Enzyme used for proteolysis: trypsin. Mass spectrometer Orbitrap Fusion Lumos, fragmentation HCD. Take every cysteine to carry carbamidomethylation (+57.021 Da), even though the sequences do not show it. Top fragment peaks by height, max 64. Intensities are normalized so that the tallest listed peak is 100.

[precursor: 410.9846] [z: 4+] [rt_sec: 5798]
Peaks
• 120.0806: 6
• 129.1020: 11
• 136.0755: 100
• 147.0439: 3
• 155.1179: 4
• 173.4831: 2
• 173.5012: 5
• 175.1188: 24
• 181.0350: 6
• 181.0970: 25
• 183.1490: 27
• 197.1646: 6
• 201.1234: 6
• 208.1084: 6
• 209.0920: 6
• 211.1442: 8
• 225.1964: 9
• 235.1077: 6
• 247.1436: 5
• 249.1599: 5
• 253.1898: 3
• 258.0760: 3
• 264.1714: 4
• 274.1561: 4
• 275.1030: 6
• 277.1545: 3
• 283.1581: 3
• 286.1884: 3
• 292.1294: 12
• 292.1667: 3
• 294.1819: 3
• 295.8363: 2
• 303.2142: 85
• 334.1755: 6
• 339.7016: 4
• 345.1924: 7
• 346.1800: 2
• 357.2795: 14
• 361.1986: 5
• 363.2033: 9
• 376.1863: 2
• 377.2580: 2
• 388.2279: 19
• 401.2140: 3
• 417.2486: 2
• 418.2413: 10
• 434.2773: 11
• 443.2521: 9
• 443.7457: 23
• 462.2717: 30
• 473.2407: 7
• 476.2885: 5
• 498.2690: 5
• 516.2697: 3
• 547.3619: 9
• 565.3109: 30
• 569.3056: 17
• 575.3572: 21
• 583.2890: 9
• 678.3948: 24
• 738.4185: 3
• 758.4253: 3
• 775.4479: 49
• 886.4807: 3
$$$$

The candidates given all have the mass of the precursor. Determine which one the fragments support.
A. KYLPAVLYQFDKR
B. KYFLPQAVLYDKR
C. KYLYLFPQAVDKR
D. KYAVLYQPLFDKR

Select D (KYAVLYQPLFDKR).

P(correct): 99%
Peak annotations: immonium F = 120.0806, immonium Y = 136.0755, y1 = 175.1188, internal PL-CO = 183.1490, internal PL = 211.1442, internal YA = 235.1077, internal LY-CO = 249.1599, a2 = 264.1714, b2-H2O = 274.1561, internal LY = 277.1545, y4 2+ = 283.1581, y2-NH3 = 286.1884, internal YQ = 292.1294, b2 = 292.1667, y2 = 303.2142, internal YAV = 334.1755, y5 2+ = 339.7016, b3-H2O = 345.1924, b3-NH3 = 346.1800, b6-NH3 2+ = 361.1986, b3 = 363.2033, internal LFD = 376.1863, y6 2+ = 388.2279, y3-NH3 = 401.2140, y3 = 418.2413, a4 = 434.2773, y7-H2O 2+ = 443.2521, y7-NH3 2+ = 443.7457, b4 = 462.2717, internal PLFD = 473.2407, a5 = 547.3619, y4 = 565.3109, b5 = 575.3572, y5 = 678.3948, b6 = 738.4185, y6-NH3 = 758.4253, y6 = 775.4479, y7-NH3 = 886.4807